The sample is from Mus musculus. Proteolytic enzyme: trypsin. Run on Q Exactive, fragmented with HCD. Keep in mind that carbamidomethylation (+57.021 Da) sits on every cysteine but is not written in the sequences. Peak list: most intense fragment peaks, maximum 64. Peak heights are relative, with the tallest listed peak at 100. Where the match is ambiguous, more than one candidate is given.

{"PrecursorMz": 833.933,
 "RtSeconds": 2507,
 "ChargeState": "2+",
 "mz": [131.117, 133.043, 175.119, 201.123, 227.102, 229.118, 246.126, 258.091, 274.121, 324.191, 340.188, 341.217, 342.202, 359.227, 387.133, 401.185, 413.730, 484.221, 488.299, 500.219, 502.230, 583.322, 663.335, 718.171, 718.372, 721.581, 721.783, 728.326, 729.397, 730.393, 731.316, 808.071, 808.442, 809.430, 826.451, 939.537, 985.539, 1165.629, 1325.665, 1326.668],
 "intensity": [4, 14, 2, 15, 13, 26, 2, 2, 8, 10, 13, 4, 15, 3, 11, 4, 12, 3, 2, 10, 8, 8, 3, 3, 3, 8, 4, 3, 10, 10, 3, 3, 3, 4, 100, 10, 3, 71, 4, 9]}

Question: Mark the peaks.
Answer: 133.04 (imm. C(cam)), 175.12 (y(1)), 201.12 (a(2)), 227.10 (PE internal), 229.12 (b(2)), 246.13 (LC-CO internal), 258.09 (CP internal), 274.12 (LC internal), 324.19 (b(3)-H2O), 340.19 (PEL internal), 342.20 (b(3)), 387.13 (CPE internal), 413.73 (y(7)++), 484.22 (b(4)-H2O), 488.30 (y(3)), 500.22 (LCPE internal), 502.23 (b(4)), 583.32 (y(10)++), 663.34 (y(11)++), 728.33 (b(6)), 729.40 (y(6)), 808.44 (y(7)-H2O), 809.43 (y(7)-NH3), 826.45 (y(7)), 939.54 (y(8)), 1165.63 (y(10)), 1325.67 (y(11))

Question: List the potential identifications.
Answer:
1. EVLCPELPPGSAK(gg)R [99%]

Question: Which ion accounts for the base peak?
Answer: The m/z 826.451 peak is y(7), meaning the last 7 residues (PPGSAKR), charge 1+.